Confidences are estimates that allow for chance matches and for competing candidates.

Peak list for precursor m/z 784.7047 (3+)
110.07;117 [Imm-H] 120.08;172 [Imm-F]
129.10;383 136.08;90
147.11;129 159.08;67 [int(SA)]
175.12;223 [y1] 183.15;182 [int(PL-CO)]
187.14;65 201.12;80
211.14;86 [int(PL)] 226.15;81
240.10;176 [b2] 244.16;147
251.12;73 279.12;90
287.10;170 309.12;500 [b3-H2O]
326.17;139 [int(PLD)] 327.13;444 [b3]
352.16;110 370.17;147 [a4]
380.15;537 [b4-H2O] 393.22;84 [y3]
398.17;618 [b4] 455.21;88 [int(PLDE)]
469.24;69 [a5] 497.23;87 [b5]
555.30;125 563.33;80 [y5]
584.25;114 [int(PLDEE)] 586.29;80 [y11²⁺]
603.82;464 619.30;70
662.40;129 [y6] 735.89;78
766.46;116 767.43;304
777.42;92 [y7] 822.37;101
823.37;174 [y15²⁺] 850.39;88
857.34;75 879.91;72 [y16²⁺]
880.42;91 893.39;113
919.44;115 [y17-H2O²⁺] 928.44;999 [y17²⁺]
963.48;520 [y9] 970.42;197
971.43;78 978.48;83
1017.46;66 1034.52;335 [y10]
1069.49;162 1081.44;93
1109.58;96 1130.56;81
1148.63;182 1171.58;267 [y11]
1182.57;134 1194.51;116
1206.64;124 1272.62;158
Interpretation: (pyro)-QQSAVPLDEETHAGEDVAVFAR
Reliability: 99%
Modifications: cyclisation to pyroglutamate on the N-terminus | Chemical formula: C101H154N28O37 | Calculated monoisotopic mass: 2351.1030 Da | Mass error: -4.5 ppm | Bonds covered: 14 of 21 | Protein: Alkaline phosphatase, placental type (ALPP, P05187) | Location: 443-464 | Measured neutral mass: 2351.092 Da

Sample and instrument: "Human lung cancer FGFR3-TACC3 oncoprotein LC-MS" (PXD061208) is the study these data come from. The sample derives from Homo sapiens. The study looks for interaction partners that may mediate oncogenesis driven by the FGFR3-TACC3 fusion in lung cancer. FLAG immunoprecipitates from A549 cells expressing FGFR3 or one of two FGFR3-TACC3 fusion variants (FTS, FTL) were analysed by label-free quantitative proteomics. Sample details: strain: A549; material: cell lysate immunoprecipitate; genotype: FGFR3 overexpression; extract: anti-FLAG immunoprecipitation. Proteolysis was carried out with trypsin. Instrument: Orbitrap Exploris 480; fragmentation: HCD.